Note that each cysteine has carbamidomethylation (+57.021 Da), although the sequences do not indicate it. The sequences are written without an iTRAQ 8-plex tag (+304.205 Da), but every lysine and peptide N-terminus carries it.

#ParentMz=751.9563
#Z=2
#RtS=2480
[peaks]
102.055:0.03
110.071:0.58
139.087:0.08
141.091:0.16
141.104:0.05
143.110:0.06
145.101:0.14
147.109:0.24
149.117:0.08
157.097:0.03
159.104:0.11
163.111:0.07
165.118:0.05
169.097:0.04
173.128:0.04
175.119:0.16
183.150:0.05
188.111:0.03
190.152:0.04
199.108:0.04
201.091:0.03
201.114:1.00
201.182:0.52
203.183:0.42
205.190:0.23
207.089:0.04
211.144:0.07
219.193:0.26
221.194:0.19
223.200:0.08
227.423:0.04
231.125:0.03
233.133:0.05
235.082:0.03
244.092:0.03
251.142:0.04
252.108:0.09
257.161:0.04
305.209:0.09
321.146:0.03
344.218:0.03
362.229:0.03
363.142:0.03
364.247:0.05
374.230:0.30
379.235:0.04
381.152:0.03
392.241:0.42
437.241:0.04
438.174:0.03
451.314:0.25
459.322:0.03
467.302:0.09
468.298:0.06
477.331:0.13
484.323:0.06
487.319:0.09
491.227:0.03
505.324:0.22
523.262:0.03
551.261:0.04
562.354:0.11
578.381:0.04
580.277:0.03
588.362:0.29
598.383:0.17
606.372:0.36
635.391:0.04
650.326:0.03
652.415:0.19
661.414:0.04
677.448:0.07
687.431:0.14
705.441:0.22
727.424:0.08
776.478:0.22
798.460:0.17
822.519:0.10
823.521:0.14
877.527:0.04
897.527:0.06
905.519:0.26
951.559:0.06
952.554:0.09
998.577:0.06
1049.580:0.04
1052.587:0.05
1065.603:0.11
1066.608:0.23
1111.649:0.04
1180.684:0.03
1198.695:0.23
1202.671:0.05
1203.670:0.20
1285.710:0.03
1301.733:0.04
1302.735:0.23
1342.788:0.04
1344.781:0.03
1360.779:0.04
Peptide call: SLTVAEFK, 0.99
Modifications: only the fixed ones | Chemical formula: C55[13C]14H115N15[15N]2O19 | Monoisotopic mass: 1501.8966 Da | Bonds covered: 7 of 7 | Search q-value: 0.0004 | Species: Capra hircus | Residues the ladder does not order: none
Interpreted peaks:
m/z 392.241: b1
m/z 606.372: b3
m/z 588.362: b3-H2O
m/z 905.519: b6
m/z 451.314: y1
m/z 776.478: b5
m/z 505.324: b2
m/z 705.441: b4
m/z 598.383: y2
m/z 798.460: y4
m/z 687.431: b4-H2O
m/z 477.331: a2
m/z 305.209: tag ion
m/z 487.319: b2-H2O
m/z 727.424: y3
m/z 677.448: a4
m/z 998.577: y6
m/z 897.527: y5
m/z 1052.587: b7
m/z 364.247: a1
m/z 877.527: a6
m/z 578.381: a3
m/z 1111.649: y7
m/z 102.055: immonium E

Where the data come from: The sample was obtained from Capra hircus. Sample details: strain: Anhui white goat; material: ovary; itraq mix: prepubertal and pubertal ovaries. Enzymatic digestion was performed using trypsin. The data come from Q Exactive HF.